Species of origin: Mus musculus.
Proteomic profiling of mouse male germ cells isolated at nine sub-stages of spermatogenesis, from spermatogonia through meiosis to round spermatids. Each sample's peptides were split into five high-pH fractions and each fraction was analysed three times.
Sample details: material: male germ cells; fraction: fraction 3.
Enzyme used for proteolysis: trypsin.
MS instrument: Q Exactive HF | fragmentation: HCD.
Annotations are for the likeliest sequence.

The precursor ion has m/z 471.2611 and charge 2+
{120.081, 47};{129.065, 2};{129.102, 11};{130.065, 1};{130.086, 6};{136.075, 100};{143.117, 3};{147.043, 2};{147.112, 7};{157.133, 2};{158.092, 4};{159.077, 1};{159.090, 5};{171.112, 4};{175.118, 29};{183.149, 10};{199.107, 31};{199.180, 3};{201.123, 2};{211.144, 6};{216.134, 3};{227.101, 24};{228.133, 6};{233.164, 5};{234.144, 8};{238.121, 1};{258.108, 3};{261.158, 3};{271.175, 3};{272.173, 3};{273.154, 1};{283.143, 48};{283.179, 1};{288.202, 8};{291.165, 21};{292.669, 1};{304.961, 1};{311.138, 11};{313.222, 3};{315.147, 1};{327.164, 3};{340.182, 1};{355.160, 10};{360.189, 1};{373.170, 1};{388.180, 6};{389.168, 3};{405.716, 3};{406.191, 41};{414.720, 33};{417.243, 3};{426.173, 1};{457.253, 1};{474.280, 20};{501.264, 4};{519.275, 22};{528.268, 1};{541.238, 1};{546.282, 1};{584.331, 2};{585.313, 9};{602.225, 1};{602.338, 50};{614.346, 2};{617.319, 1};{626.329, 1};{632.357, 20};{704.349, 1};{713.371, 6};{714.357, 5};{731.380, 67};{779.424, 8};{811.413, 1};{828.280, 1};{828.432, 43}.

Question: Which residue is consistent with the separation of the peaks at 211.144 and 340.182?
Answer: The two peaks differ by 129.038; this matches glutamate (E), residue mass 129.043.

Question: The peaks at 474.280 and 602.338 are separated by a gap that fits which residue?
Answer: Difference 128.058, in line with glutamine (Q) (residue mass 128.059).

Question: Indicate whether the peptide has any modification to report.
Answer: Modifications to report: none.

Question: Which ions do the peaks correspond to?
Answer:
y1 +R	175.118
y2 +L	288.202
y3 +W	474.280
y4 +Q	602.338
y5 +E	731.380
y6 +P	828.432
y6(2+)	414.720
b2 +LP	211.144
b3 +E	340.182
y1-NH3	158.092
y2-NH3	271.175
y3-NH3	457.253
y4-H2O	584.331
y4-NH3	585.313
y5-H2O	713.371
y5-NH3	714.357
y6-NH3	811.413
y6-H2O(2+)	405.716
a2	183.149
internal PEQ	355.160
internal PEQW	541.238
imm(W)	159.090

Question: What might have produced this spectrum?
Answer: LPEQWLR - near certain, 99%

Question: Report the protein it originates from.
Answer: tRNA (32-2'-O)-methyltransferase regulator THADA (Thada, A8C756), residues 1125 to 1131.

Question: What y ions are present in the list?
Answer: y1, y2, y3, y4, y5 and y6.